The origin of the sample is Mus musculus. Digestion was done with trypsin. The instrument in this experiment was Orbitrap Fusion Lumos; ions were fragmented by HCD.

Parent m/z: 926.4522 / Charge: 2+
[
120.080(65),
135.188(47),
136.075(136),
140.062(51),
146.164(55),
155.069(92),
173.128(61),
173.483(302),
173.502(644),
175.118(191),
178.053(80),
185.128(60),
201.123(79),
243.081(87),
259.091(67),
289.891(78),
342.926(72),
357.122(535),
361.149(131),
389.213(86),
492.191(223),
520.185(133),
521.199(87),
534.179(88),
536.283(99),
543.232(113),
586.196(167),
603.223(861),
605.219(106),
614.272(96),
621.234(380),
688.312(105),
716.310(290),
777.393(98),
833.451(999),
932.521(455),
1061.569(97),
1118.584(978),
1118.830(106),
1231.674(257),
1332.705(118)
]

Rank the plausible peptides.
[-17.0265]-QMNYTIGEVPISFVDR
Posterior probability: 99%

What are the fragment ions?
y1 175.118 | y3 389.213 | y4 536.283 | y7 833.451 | y8 932.521 | y9 1061.569 | y10 1118.584 | y11 1231.674 | y12 1332.705 | b2 243.081 | b3 357.122 | b4 520.185 | b5 621.234 | b5-H2O 603.223 | b6-H2O 716.310 | a4 492.191 | internal-IS-CO 173.128 | internal-IS 201.123 | F immonium 120.080 | Y immonium 136.075

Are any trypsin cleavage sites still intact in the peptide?
There are none.

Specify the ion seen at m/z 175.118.
m/z 175.118, ion y1, the last residue (R), charge 1+.

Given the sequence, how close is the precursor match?
The m/z calculates to 926.4509, so the error is +1.4 ppm.

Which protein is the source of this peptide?
Dolichol-phosphate mannosyltransferase subunit 1 (Dpm1, O70152), residues 219 to 234.